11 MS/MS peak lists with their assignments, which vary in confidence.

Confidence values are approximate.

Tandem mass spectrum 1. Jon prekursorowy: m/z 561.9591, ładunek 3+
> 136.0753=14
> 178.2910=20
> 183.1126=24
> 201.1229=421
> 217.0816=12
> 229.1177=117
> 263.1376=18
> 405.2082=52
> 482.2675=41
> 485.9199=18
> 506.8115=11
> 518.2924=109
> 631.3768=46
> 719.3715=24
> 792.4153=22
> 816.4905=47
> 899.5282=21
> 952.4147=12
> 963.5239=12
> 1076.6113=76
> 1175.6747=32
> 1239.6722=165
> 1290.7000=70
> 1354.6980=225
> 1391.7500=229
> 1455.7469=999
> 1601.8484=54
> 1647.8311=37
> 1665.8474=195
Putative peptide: DLTDYLM(ox)K(cam)ILTER (prob. 90%)
Precursor error: +0.3 ppm
Explained intensity: 87%
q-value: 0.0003
Neutral mass: 1682.855 Da
Marked peaks: 1455.75 (y11) | 201.12 (a2) | 1391.75 (y11-CH4SO) | 1354.70 (y10) | 1239.67 (y9) | 229.12 (b2) | 518.29 (y4) | 1076.61 (y8) | 1290.70 (y10-CH4SO) | 405.21 (y3) | 816.49 (y6) | 631.38 (y5) | 482.27 (y7²⁺) | 1175.67 (y9-CH4SO) | 719.37 (y11-H2O²⁺) | 899.53 (y7-CH4SO) | 485.92 (y11³⁺) | 136.08 (imm. Y) | 217.08 (internal-TD) | 963.52 (y7)

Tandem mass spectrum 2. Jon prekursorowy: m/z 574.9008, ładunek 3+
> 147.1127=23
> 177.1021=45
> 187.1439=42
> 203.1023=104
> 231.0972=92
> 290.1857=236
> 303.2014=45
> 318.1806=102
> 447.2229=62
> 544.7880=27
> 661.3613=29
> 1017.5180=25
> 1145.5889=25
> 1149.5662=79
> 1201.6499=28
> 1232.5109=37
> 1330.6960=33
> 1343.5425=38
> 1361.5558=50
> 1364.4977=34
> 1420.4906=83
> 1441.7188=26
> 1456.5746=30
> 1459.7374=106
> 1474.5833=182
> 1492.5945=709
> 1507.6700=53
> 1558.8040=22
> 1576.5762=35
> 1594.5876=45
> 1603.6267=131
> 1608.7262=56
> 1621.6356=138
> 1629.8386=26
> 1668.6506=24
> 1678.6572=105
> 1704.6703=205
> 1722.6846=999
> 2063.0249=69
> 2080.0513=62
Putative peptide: TEMEDLMSSKDDVGK with a calcium ion in place of two protons (+37.947 Da) (unlocalised) (prob. 90%)
Neutral mass: 1721.681 Da
Marked peaks: 1722.68 (precursor) | 1492.59 (y13) | 1474.58 (y13-H2O) | 1621.64 (y14) | 1603.63 (y14-H2O) | 203.10 (a2) | 231.10 (b2) | 1420.49 (b12) | 1361.56 (y12) | 303.20 (y3) | 1343.54 (y12-H2O) | 1232.51 (y11) | 1576.58 (b14) | 147.11 (y1)

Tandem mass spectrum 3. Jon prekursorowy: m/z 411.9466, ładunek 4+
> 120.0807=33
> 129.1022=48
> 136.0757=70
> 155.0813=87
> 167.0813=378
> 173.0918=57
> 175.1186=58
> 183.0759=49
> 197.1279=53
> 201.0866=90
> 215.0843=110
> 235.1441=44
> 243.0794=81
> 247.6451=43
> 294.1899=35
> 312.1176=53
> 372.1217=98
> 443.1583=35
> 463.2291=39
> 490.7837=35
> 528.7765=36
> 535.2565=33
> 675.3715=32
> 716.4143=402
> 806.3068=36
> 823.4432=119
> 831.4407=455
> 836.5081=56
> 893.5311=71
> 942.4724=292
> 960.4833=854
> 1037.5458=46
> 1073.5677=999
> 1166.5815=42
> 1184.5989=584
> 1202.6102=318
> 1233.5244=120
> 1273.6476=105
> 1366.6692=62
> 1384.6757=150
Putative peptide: EME(-h2o)AELEDERKQR (prob. 50%) or E(-h2o)MEAELEDERKQR (prob. 30%) or EMEAE(-h2o)LEDERKQR (prob. 10%)
Positional isomers that this scan does not fully resolve.
Neutral mass: 1643.757 Da
Marked peaks for the leading candidate: 1073.57 (y8) | 960.48 (y7) | 1184.60 (y9-H2O) | 831.44 (y6) | 716.41 (y5) | 1202.61 (y9) | 942.47 (y7-H2O) | 1384.68 (y11) | 1273.65 (y10) | 372.12 (b3) | 201.09 (internal-AE) | 155.08 (internal-E(-h2o)A-CO) | 243.08 (b2-H2O) | 1366.67 (y11-H2O) | 175.12 (y1) | 173.09 (internal-AE-CO) | 312.12 (internal-E(-h2o)AE) | 183.08 (internal-E(-h2o)A) | 528.78 (y8-NH3²⁺) | 294.19 (y4²⁺) | 443.16 (b4)

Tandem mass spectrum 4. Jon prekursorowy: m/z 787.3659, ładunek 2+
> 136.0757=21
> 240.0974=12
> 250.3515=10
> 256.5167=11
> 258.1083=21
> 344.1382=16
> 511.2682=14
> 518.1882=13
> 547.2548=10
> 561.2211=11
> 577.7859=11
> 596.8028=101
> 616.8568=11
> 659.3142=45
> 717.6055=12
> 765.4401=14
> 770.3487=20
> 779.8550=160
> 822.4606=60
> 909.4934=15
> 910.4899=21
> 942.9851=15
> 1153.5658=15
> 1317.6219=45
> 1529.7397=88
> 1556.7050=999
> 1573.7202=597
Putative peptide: QEYDESGPSIVH(cam)R (prob. 35%) or other (prob. 65%)
Neutral mass: 1572.717 Da
Marked peaks: 1573.72 (precursor) | 822.46 (y7) | 258.11 (b2) | 136.08 (imm. Y) | 909.49 (y8) | 1153.57 (y10) | 765.44 (y6) | 518.19 (b4-H2O) | 240.10 (b2-H2O)

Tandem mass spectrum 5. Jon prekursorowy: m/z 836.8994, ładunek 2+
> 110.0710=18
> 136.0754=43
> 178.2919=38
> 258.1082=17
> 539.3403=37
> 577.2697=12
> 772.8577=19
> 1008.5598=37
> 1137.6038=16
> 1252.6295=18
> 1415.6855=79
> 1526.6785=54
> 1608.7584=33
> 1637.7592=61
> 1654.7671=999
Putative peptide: QEYDESGPS(fo)IVHRK (prob. 45%) or QEYDES(fo)GPSIVHRK (prob. 40%) or other (prob. 15%)
Positional isomers that this scan does not fully resolve.
Neutral mass: 1671.784 Da
Marked peaks for the leading candidate: 1415.69 (y12) | 1526.68 (b13) | 136.08 (imm. Y) | 539.34 (y4) | 1008.56 (y9) | 772.86 (y13²⁺) | 1252.63 (y11) | 110.07 (imm. H) | 258.11 (b2) | 1137.60 (y10)

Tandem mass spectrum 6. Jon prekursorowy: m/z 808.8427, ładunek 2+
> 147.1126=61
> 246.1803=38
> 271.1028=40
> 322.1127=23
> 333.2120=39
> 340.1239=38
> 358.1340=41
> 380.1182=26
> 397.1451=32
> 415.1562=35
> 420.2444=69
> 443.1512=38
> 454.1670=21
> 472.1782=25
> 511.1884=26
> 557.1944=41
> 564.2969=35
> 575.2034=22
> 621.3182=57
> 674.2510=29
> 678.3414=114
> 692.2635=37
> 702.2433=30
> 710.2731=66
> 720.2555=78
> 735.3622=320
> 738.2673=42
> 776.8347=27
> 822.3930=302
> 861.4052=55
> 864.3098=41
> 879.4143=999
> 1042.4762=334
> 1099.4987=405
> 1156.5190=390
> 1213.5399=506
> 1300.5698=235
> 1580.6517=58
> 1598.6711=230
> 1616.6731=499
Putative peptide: GGS(fo)SSGGGYGSGGGGSSSVK (prob. 35%) or GGSS(fo)SGGGYGSGGGGSSSVK (prob. 35%) or GGSSS(fo)GGGYGSGGGGSSSVK (prob. 15%) or other (prob. 15%)
Positional isomers that this scan does not fully resolve.
Neutral mass: 1615.671 Da
Marked peaks for the leading candidate: 879.41 (y11) | 1213.54 (y15) | 1616.67 (precursor) | 1099.50 (y13) | 1156.52 (y14) | 1042.48 (y12) | 735.36 (y9) | 822.39 (y10) | 1300.57 (y16) | 678.34 (y8) | 720.26 (b9-H2O) | 420.24 (y4) | 710.27 (a9) | 147.11 (y1) | 621.32 (y7) | 861.41 (y11-H2O) | 738.27 (b9) | 557.19 (b8-H2O) | 864.31 (b11-H2O) | 333.21 (y3) | 246.18 (y2) | 443.15 (b6-H2O) | 564.30 (y6) | 575.20 (b8)

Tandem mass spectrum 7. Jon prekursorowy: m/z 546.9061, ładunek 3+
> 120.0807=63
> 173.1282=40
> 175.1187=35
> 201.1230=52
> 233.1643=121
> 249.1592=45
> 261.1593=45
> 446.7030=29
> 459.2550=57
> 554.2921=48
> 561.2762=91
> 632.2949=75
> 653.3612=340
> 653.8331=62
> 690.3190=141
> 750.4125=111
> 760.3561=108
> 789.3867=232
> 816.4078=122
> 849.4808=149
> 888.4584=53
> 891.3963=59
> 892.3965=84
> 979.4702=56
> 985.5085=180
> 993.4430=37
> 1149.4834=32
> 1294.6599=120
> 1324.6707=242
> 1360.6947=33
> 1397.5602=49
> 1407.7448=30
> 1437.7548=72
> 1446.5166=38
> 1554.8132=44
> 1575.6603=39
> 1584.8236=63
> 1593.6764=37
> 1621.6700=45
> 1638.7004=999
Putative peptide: none found
Neutral mass: 1637.696 Da

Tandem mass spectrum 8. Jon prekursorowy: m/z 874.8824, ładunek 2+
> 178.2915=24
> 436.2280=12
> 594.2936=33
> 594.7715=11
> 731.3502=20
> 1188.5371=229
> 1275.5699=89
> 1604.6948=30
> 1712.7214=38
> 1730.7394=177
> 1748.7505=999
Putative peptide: GSGSGQSPSSGQ(deam)HGTGFGR (prob. 80%) or other (prob. 20%)
Neutral mass: 1747.750 Da
Marked peaks: 1748.75 (precursor) | 1188.54 (y12) | 1275.57 (y13) | 594.29 (y6) | 1604.69 (y17) | 731.35 (y7) | 436.23 (y4) | 594.77 (y12²⁺)

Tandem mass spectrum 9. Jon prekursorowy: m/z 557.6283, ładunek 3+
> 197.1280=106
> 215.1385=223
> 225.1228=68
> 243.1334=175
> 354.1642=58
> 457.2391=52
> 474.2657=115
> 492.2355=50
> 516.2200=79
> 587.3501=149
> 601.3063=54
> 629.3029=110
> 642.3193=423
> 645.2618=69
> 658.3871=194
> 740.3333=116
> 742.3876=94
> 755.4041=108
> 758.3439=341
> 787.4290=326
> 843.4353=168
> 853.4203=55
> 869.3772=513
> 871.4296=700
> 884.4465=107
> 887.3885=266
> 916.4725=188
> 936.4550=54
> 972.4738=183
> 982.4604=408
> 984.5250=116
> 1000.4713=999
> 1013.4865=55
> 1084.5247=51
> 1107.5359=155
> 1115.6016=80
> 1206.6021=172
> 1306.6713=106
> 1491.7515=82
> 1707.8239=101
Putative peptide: (cam)-NKLNDLEEALQQAK (prob. 25%) or NKLND(cam)LEEALQQAK (prob. 25%) or NK(cam)LNDLEEALQQAK (prob. 20%) or other (prob. 30%)
Positional isomers that this scan does not fully resolve.
Neutral mass: 1669.863 Da
Marked peaks for the leading candidate: 642.32 (b5) | 787.43 (y7) | 658.39 (y6) | 916.47 (y8) | 587.35 (y5) | 474.27 (y4) | 755.40 (b6) | 884.45 (b7) | 1013.49 (b8) | 457.24 (y4-NH3) | 1084.52 (b9)

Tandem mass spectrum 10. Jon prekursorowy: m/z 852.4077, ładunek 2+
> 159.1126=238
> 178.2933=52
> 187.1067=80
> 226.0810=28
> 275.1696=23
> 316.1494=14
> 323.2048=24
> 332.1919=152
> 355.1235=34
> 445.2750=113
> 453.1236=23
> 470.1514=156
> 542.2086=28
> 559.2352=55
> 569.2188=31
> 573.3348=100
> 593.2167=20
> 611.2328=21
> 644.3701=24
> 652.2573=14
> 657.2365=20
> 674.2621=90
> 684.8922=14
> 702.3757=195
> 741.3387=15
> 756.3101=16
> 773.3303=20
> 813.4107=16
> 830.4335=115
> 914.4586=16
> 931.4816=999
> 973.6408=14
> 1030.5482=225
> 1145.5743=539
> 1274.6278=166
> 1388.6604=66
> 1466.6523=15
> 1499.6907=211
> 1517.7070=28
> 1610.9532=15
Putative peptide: SVT(fo)NEDVTQEQLGGAK (prob. 90%)
Precursor error: -0.1 ppm
Explained intensity: 88%
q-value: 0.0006
Neutral mass: 1702.801 Da
Marked peaks: 931.48 (y9) | 1145.57 (y11) | 159.11 (a2) | 1030.55 (y10) | 1499.69 (y14-H2O) | 702.38 (y7) | 1274.63 (y12) | 332.19 (y4) | 830.43 (y8) | 445.28 (y5) | 573.33 (y6) | 674.26 (b6) | 187.11 (b2) | 1388.66 (y13) | 559.24 (b5) | 1517.71 (y14) | 542.21 (b5-NH3) | 275.17 (y3) | 773.33 (b7) | 657.24 (b6-NH3) | 813.41 (y8-NH3) | 914.46 (y9-NH3) | 756.31 (b7-NH3) | 316.15 (b3)

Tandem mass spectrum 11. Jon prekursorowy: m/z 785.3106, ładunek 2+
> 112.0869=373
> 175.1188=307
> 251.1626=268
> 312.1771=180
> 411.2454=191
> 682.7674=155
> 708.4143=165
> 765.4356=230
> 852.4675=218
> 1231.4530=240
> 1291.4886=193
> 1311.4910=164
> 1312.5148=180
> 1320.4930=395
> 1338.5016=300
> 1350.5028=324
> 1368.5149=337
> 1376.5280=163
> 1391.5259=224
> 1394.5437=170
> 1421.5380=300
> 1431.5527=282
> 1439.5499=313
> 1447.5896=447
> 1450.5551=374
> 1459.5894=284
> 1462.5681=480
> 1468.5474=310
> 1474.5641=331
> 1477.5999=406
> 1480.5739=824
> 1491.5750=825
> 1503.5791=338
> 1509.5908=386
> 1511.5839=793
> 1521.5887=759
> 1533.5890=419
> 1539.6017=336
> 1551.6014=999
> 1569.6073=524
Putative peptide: QEYDESGPSIVHR with an iron(III) ion in place of three protons (+52.911 Da) (unlocalised) (prob. 40%) or other (prob. 60%)
Neutral mass: 1568.607 Da
Marked peaks: 1569.61 (precursor) | 112.09 (imm. R-NH3) | 175.12 (y1) | 765.44 (y7) | 852.47 (y8) | 411.25 (y3) | 312.18 (y2) | 1312.51 (y11) | 708.41 (y6)

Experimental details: Source organism: Mus musculus. The proteins underwent trypsin digestion. Acquisition instrument: Orbitrap Fusion Lumos. Fragment m/z values are singly charged equivalents where a charge could be assigned, and as recorded otherwise.